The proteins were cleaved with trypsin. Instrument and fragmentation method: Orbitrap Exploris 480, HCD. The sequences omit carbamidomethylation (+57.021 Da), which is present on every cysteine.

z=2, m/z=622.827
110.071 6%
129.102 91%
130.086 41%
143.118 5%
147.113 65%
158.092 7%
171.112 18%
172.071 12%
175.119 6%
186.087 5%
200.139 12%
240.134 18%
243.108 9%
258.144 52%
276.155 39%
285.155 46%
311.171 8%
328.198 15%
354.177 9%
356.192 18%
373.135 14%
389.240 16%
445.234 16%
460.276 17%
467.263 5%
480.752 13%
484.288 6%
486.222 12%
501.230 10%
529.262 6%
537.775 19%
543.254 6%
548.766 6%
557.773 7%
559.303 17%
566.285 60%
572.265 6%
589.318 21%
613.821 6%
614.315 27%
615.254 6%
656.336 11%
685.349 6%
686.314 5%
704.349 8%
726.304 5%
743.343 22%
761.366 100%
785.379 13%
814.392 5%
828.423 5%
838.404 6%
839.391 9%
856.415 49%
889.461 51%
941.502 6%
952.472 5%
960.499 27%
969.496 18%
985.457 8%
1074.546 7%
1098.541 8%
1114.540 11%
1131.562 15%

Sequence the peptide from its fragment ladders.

The precursor has m/z 622.827 and charge 2+, which gives a neutral mass of 1243.639 Da.

y ions: C-terminus first, starting mass water plus a proton (19.018):
y1 147.113: +128.095 = K
y2 276.155: +129.042 = E
y3 389.240: +113.085 = L/I
y4 460.276: +71.036 = A
y5 589.318: +129.042 = E
y6 704.349: +115.031 = D
y7 761.366: +57.017 = G
y8 889.461: +128.095 = K
y9 960.499: +71.038 = A
y10 1074.546: +114.047 = N
y11 1131.562: +57.016 = G
Step from the final y ion to the whole peptide (MH+): 113.08 = L/I

b series, read from the N-terminus, starting from a proton (1.007):
b2 171.112: +170.105 = perhaps A + V, or G + L/I (order unknown)
b3 285.155: +114.043 = N
b4 356.192: +71.037 = A
b5 484.288: +128.096 = K
b7 656.336: +172.048 = perhaps D + G (order unknown)
b8 785.379: +129.043 = E
b9 856.415: +71.036 = A
b10 969.496: +113.081 = L/I
b11 1098.541: +129.045 = E
(MH+ - H2O) less the final b ion: 128.10 = K

With a calculated mass of 1243.641 Da, IGNAKGDEALEK is the matched peptide. Note that the steps do not separate L from I.

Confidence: very strong
Fragment annotation: y7 (761.366), y1-H2O (129.102), y1 (147.113), y11²⁺ (566.285), y2-H2O (258.144), y8 (889.461), b9 (856.415), b3 (285.155), y1-NH3 (130.086), y2 (276.155), prec-NH3²⁺ (614.315), y9 (960.499), y5 (589.318), y10²⁺ (537.775), b2 (171.112), b4 (356.192), b10 (969.496), y4 (460.276), y3 (389.240), y8²⁺ (445.234), y11 (1131.562), a4 (328.198), GDEA internal (373.135), y9²⁺ (480.752), b8 (785.379), AK internal (200.139), GN internal (172.071), y11-NH3 (1114.540), b7 (656.336), GNA internal (243.108), b9-NH3 (839.391), b11 (1098.541), y6 (704.349), NA-CO internal (158.092), y11-NH3²⁺ (557.773), y10 (1074.546), b5 (484.288), b9-H2O (838.404), a10 (941.502), y10-NH3²⁺ (529.262), prec-H2O²⁺ (613.821), a2 (143.118), a9 (828.423), NA internal (186.087), b10-NH3 (952.472), b5-NH3 (467.263)